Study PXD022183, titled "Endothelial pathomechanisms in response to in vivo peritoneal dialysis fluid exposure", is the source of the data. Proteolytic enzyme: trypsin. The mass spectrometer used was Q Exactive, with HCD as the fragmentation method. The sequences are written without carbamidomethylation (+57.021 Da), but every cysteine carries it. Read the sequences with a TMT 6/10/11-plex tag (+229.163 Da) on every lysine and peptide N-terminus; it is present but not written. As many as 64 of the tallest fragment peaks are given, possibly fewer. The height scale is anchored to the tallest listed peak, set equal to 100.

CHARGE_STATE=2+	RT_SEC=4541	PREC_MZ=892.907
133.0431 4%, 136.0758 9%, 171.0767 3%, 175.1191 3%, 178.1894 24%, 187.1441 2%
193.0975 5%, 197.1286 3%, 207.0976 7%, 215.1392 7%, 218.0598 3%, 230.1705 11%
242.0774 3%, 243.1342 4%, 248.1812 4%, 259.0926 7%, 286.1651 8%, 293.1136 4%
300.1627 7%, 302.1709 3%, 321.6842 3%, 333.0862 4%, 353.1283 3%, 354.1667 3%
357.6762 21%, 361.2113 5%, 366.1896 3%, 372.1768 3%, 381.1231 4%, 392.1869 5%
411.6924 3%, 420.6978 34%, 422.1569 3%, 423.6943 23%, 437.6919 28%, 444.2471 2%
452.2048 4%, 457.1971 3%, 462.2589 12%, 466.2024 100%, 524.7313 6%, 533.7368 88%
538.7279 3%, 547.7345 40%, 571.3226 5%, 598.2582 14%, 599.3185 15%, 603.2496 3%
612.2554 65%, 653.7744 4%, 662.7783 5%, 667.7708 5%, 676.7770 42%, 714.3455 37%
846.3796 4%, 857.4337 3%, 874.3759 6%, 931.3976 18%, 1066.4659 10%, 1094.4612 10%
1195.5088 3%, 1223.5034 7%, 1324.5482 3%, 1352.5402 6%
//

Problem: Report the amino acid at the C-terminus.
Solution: S, serine.

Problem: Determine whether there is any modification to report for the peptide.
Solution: None to report.

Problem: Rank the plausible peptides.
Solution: MTHDCGYEELLTS
How sure: 0.99

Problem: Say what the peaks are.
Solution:
ion	m/z
imm(C(cam))	133.0431
imm(Y)	136.0758
int LT-CO	187.1441
int LT-H2O	197.1286
y2	207.0976
int LT	215.1392
int CG	218.0598
cleaved tag	230.1705
int EL	243.1342
int EE	259.0926
int YE	293.1136
y3-H2O	302.1709
int DCG	333.0862
int EEL-H2O	354.1667
b1	361.2113
int EEL	372.1768
int CGY	381.1231
int YEE	422.1569
b2-H2O	444.2471
b6-H2O++	457.1971
b2	462.2589
b6++	466.2024
b7-H2O++	538.7279
b7++	547.7345
a3	571.3226
b3	599.3185
b8-H2O++	603.2496
b8++	612.2554
b9-H2O++	667.7708
b9++	676.7770
b4	714.3455
a5	846.3796
b5	874.3759
b6	931.3976
a7	1066.4659
b7	1094.4612
a8	1195.5088
b8	1223.5034
a9	1324.5482
b9	1352.5402